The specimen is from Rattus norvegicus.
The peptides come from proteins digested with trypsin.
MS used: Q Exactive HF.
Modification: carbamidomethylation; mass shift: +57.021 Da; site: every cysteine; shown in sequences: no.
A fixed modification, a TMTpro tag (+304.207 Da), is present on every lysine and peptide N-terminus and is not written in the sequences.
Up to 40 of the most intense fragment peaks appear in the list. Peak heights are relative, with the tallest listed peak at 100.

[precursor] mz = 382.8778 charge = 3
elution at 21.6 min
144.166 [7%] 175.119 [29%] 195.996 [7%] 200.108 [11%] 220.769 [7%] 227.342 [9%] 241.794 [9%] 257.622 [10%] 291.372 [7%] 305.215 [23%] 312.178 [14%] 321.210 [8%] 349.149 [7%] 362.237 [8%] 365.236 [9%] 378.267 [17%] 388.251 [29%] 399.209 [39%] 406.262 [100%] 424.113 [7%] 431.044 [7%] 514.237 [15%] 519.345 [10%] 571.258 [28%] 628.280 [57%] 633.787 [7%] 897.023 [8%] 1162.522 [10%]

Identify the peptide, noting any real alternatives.
* TLGGDSHR - 99%

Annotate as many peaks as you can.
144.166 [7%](?) 175.119 [29%](y1) 195.996 [7%](?) 200.108 [11%](y3²⁺) 220.769 [7%](?) 227.342 [9%](?) 241.794 [9%](?) 257.622 [10%](y4²⁺) 291.372 [7%](?) 305.215 [23%](tag ion) 312.178 [14%](y2) 321.210 [8%](?) 349.149 [7%](?) 362.237 [8%](?) 365.236 [9%](?) 378.267 [17%](a1) 388.251 [29%](?) 399.209 [39%](y3) 406.262 [100%](b1) 424.113 [7%](?) 431.044 [7%](?) 514.237 [15%](y4) 519.345 [10%](b2) 571.258 [28%](y5) 628.280 [57%](y6) 633.787 [7%](?) 897.023 [8%](?) 1162.522 [10%](?)

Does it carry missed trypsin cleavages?
No, none.

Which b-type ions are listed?
b1 and b2.